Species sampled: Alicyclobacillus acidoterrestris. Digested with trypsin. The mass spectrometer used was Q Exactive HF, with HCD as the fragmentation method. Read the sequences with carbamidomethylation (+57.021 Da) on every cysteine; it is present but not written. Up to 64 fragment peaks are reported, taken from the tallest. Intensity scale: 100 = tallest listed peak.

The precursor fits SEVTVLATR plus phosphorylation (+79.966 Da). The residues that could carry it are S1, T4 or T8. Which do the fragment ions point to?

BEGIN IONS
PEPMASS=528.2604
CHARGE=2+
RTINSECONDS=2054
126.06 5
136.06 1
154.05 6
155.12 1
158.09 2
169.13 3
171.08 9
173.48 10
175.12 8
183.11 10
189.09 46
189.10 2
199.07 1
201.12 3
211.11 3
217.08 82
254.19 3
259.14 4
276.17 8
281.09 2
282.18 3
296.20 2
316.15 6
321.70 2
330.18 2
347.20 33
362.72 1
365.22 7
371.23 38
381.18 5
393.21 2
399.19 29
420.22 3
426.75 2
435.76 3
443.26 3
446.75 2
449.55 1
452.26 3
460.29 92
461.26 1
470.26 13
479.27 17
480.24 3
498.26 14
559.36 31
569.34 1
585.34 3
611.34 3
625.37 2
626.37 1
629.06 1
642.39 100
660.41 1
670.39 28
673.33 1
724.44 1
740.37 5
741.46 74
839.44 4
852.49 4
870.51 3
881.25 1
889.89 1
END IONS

The location is T4: SEVT(ph)VLATR. The fragment evidence, b2 at 217.08, b3 at 316.15 and y6 at 740.37, agrees with T4 but not with S1. y3 at 347.20, y4 at 460.29 and y5 at 559.36: consistent with T4, not with T8.

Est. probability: 0.99
Explained peaks:
175.12 → y1
276.17 → y2
347.20 → y3
460.29 → y4
559.36 → y5
740.37 → y6
839.44 → y7
420.22 → y7²⁺
217.08 → b2
316.15 → b3
158.09 → y1-NH3
259.14 → y2-NH3
330.18 → y3-NH3
443.26 → y4-NH3
642.39 → y6-H3PO4
321.70 → y6-H3PO4²⁺
741.46 → y7-H3PO4
371.23 → y7-H3PO4²⁺
870.51 → y8-H3PO4
435.76 → y8-H3PO4²⁺
199.07 → b2-H2O
399.19 → b4-H3PO4
498.26 → b5-H3PO4
611.34 → b6-H3PO4
189.09 → a2
479.27 → parent-H3PO4²⁺
281.09 → int. VT(ph)